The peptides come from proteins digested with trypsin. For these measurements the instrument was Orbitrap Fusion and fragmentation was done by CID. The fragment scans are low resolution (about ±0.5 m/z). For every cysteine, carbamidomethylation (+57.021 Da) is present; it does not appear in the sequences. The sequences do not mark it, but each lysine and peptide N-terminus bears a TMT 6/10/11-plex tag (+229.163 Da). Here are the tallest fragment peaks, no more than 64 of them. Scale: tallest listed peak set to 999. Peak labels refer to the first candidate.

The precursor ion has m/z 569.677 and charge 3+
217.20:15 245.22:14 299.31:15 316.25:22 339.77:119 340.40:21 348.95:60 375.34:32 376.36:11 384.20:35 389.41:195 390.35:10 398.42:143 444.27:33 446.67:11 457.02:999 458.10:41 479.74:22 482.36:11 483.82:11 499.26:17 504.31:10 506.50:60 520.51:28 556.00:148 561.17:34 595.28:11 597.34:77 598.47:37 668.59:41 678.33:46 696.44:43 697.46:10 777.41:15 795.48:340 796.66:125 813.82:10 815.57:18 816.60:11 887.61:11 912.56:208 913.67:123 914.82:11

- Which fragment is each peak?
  [(597.34, "y5"), (668.59, "y6"), (815.57, "y7"), (912.56, "y8"), (457.02, "y8^2"), (506.50, "y9^2"), (696.44, "b4"), (348.95, "b4^2"), (795.48, "b5"), (398.42, "b5^2"), (520.51, "b7^2"), (556.00, "b8^2"), (384.20, "y3-NH3"), (678.33, "b4-H2O"), (339.77, "b4-H2O^2"), (389.41, "b5-H2O^2"), (598.47, "y5 13C"), (697.46, "b4 13C"), (796.66, "b5 13C"), (816.60, "y7 13C"), (913.67, "y8 13C")]

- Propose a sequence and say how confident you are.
  HDLTVPFAPVLLR (confident)

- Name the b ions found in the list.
  b4, b5, b7 and b8.